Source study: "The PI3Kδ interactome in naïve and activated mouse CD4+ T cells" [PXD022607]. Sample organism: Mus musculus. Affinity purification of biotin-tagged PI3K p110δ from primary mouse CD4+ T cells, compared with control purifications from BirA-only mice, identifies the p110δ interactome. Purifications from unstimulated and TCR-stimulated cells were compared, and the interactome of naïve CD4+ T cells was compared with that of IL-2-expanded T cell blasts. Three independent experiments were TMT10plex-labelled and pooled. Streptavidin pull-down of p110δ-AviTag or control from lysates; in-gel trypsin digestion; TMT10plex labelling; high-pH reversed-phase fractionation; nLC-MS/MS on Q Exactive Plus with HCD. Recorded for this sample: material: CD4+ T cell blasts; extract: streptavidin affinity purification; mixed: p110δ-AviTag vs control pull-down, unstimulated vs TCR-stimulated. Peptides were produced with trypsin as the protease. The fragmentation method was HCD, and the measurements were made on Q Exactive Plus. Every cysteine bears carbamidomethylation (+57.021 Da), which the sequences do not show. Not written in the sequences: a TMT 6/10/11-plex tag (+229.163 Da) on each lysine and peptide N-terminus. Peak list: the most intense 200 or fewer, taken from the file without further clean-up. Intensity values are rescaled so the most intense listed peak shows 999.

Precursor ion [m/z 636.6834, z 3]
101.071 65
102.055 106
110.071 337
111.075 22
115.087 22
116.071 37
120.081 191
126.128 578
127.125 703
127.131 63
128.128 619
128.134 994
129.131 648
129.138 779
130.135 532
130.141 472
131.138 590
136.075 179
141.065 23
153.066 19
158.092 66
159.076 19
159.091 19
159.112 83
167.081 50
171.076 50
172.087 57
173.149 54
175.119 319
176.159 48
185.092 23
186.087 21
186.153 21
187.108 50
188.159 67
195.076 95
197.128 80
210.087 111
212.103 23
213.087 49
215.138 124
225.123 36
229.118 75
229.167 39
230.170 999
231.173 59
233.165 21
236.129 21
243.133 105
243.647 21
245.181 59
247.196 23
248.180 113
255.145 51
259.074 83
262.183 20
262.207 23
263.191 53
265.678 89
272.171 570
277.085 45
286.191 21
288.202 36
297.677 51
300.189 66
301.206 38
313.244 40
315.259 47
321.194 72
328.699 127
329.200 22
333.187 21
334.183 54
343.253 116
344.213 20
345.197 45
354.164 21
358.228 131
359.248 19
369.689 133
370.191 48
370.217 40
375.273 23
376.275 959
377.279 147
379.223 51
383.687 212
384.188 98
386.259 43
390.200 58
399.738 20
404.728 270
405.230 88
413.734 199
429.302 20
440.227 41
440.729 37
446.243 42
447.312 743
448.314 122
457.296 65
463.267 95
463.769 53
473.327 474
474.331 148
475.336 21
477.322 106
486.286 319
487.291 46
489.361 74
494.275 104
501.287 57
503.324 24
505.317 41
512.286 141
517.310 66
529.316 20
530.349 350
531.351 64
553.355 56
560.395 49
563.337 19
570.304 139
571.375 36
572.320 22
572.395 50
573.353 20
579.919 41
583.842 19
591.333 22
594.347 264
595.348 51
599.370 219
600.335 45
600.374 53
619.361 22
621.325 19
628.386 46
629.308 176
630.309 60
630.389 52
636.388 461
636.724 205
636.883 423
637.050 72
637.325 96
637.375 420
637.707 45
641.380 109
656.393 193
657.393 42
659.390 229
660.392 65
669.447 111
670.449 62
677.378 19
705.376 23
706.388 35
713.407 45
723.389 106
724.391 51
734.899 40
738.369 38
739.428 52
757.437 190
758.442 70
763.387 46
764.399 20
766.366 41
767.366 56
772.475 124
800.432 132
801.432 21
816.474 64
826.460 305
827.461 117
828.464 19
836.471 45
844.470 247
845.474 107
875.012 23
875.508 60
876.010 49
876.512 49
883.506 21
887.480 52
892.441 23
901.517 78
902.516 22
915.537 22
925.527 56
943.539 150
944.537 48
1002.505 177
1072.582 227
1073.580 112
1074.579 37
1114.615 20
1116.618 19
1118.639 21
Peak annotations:
imm Q	101.07
imm E	102.06
reporter ion	126.13
reporter ion	127.13
reporter ion	127.13
reporter ion	128.13
reporter ion	128.13
reporter ion	129.13
reporter ion	129.14
reporter ion	130.14
reporter ion	130.14
reporter ion	131.14
tag ion	230.17
tag ion isotope	231.17
y3-CH4SO^2	265.68
y3^2	297.68
b1	358.23
y1-NH3	359.25
y1	376.28
y1 isotope	377.28
y2-H2O	429.30
y2	447.31
y2 isotope	448.31
b2	486.29
b2 isotope	487.29
y3-CH4SO	530.35
y3-CH4SO isotope	531.35
a3	571.38
y3	594.35
y3 isotope	595.35
b3	599.37
b3 isotope	600.37
b4	656.39
b4 isotope	657.39
y4-CH4SO	659.39
y4-CH4SO isotope	660.39
y4-H2O	705.38
y4	723.39
y4 isotope	724.39
b5-H2O	739.43
b5	757.44
b5 isotope	758.44
y5-CH4SO	772.48
a6	816.47
b6-H2O	826.46
b6-H2O isotope	827.46
b6-H2O 2nd isotope	828.46
y5	836.47
b6	844.47
b6 isotope	845.47
y6-CH4SO	901.52
y6-CH4SO isotope	902.52
b7-H2O	925.53
b7	943.54
b7 isotope	944.54
b8	1072.58
b8 isotope	1073.58
b8 2nd isotope	1074.58
Candidate peptides:
  QQLGTSVELEM(+15.99)AK	very high
Modified residues: oxidation on M11
Matched intensity: 55%
Cleavages seen: 12 of 12
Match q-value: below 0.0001
Species: Mus musculus
Observed mass: 1907.028 Da
Residues whose order the peaks leave open: none